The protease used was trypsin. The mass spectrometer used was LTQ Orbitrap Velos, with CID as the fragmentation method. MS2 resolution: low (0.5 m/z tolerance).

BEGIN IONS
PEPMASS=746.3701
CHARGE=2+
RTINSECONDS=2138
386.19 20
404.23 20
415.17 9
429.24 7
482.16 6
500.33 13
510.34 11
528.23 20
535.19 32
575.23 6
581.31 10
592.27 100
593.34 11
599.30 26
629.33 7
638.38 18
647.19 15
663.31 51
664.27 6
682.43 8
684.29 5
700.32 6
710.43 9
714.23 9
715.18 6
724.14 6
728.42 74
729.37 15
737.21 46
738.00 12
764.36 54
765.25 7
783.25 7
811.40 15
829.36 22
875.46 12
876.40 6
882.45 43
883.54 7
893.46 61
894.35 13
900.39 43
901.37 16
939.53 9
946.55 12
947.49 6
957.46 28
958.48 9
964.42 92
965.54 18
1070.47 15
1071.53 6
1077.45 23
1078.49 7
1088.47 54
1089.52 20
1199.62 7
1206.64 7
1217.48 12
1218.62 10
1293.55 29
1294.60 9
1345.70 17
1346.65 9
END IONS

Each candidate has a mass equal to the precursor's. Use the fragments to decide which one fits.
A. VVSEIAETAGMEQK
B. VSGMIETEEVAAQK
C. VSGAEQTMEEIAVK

Answer: A (VVSEIAETAGMEQK).

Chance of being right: 0.99
Matched peaks: 386.19 is y(3)-H2O, 404.23 is y(3), 415.17 is b(4), 500.33 is a(5), 510.34 is b(5)-H2O, 528.23 is b(5), 535.19 is y(4), 575.23 is y(5)-NH3, 581.31 is b(6)-H2O, 592.27 is y(5), 593.34 is y(5) 13C, 599.30 is b(6), 638.38 is y(12)-H2O++, 647.19 is y(12)++, 663.31 is y(6), 664.27 is y(6) 13C, 700.32 is a(7), 710.43 is b(7)-H2O, 728.42 is b(7), 729.37 is b(7) 13C, 737.21 is precursor-H2O++, 764.36 is y(7), 765.25 is y(7) 13C, 811.40 is b(8)-H2O, 829.36 is b(8), 882.45 is b(9)-H2O, 883.54 is b(9)-H2O 13C, 893.46 is y(8), 894.35 is y(8) 13C, 900.39 is b(9), 901.37 is b(9) 13C, 939.53 is b(10)-H2O, 957.46 is b(10), 958.48 is b(10) 13C, 964.42 is y(9), 965.54 is y(9) 13C, 1070.47 is b(11)-H2O, 1071.53 is b(11)-H2O 13C, 1077.45 is y(10), 1078.49 is y(10) 13C, 1088.47 is b(11), 1089.52 is b(11) 13C, 1199.62 is b(12)-H2O, 1206.64 is y(11), 1217.48 is b(12), 1218.62 is b(12) 13C, 1293.55 is y(12), 1294.60 is y(12) 13C, 1345.70 is b(13), 1346.65 is b(13) 13C